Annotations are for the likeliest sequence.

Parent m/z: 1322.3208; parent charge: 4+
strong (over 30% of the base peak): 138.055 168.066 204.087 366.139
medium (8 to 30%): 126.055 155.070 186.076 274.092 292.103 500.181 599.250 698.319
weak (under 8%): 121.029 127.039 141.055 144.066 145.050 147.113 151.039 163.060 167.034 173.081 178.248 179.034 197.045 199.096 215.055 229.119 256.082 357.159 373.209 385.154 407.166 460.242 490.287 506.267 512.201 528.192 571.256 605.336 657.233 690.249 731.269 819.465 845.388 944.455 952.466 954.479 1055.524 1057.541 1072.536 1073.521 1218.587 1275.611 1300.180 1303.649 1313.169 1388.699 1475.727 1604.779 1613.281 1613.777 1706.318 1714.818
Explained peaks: no assignments
Proposed peptides: none found
Neutral mass: 5285.254 Da

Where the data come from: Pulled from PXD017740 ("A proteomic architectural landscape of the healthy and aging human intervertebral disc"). This one is from Homo sapiens. Proteolysis: trypsin. Instrument = Orbitrap Fusion Lumos; fragmentation = HCD.